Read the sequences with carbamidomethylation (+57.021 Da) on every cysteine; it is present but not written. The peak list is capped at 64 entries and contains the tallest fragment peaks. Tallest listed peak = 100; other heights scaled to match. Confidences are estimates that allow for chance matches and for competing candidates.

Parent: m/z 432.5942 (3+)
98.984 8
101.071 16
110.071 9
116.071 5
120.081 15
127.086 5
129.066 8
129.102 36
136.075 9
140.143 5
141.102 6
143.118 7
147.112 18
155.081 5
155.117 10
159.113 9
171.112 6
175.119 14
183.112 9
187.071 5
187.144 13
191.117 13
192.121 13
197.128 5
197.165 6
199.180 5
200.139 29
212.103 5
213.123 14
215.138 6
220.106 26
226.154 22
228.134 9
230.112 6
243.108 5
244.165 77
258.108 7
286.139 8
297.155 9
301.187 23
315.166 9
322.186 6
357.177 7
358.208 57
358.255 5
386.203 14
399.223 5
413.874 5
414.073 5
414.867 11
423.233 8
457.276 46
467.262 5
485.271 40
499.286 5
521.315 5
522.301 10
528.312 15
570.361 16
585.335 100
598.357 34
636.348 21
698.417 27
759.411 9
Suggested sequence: KADAVLLGAVGGPK
Confidence: near certain
Precursor mass error: -0.1 ppm
Matched intensity: 70%
Bond coverage: 12 of 13
Taxon: Saccharomyces cerevisiae
Stretches of unproven order: K1-A2
Peaks accounted for:
- int GA-CO, 101.071
- int GP-CO, 127.086
- int GA, 129.066
- y1-H2O, 129.102
- int AV-CO, 143.118
- y1, 147.112
- int GP, 155.081
- int AV, 171.112
- b2-NH3, 183.112
- int AD, 187.071
- b2, 200.139
- int GGP, 212.103
- y2-H2O, 226.154
- int GAV, 228.134
- y2, 244.165
- int ADA, 258.108
- int DAV, 286.139
- b3-H2O, 297.155
- y3, 301.187
- b3, 315.166
- int ADAV, 357.177
- y4, 358.208
- b4, 386.203
- int DAVL, 399.223
- y5, 457.276
- b5-H2O, 467.262
- b5, 485.271
- y6, 528.312
- a6, 570.361
- y7, 585.335
- b6, 598.357
- y8, 698.417

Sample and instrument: Sample: Saccharomyces cerevisiae. Proteins were cut into peptides with trypsin. Instrument = Q Exactive HF; fragmentation = HCD.